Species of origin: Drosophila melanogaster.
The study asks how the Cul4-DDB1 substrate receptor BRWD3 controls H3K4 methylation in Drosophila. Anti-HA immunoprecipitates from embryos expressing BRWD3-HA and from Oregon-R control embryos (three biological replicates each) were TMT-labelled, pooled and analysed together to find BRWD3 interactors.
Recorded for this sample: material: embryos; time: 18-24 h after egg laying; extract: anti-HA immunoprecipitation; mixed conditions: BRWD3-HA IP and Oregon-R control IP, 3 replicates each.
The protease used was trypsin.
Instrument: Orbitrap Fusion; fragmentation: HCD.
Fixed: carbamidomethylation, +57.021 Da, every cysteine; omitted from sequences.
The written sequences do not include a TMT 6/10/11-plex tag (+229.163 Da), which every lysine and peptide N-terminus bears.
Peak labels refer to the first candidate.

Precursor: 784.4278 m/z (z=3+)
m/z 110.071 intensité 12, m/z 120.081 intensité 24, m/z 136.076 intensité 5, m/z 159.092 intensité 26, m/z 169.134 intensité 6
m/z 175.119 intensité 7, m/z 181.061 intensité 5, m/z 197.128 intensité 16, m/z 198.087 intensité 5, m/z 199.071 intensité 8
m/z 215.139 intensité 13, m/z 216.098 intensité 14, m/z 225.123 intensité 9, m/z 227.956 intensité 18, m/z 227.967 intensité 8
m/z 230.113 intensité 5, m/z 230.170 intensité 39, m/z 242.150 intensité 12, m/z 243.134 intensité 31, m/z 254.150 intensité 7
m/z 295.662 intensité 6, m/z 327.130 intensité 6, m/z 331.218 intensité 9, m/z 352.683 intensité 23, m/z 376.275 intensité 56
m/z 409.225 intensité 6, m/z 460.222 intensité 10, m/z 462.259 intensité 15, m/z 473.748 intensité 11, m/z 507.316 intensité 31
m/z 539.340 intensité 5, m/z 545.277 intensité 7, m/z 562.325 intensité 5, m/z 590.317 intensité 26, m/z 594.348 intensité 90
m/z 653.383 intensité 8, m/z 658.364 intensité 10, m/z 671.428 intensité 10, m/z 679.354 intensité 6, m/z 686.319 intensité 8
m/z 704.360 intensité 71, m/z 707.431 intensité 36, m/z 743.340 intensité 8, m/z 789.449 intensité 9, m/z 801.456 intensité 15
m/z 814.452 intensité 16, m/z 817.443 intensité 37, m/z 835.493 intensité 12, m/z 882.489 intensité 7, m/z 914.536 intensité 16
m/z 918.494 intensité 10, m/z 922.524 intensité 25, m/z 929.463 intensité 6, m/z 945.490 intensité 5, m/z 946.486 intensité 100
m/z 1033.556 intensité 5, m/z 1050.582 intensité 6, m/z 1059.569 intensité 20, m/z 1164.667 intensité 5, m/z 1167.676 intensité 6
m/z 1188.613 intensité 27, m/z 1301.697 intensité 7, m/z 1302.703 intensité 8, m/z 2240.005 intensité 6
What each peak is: 376.275 y1 | 507.316 y2 | 594.348 y3 | 707.431 y4 | 835.493 y5 | 922.524 y6 | 1050.582 y7 | 331.218 b1 | 462.259 b2 | 590.317 b3 | 704.360 b4 | 817.443 b5 | 946.486 b6 | 1059.569 b7 | 1188.613 b8 | 1301.697 b9 | 1033.556 y7-NH3 | 929.463 b6-NH3 | 562.325 a3 | 789.449 a5 | 918.494 a6 | 198.087 int QS-H2O | 215.139 int LE-CO | 216.098 int QS | 225.123 int LE-H2O | 242.150 int LQ | 243.134 int LE | 460.222 int QLSM | 230.170 tag ion | 1302.703 b9 iso1
Sequence: TMQNLEIELQSQLSMK
Certainty: confident
Next best: -
Monoisotopic mass: 2350.2642 Da; Explained intensity: 69%; Bonds covered: 15 of 15; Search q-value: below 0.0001; Protein match: Keratin, type I cytoskeletal 14 (KRT14, P02533); Organism: Homo sapiens; Order not fixed by the main ion series: none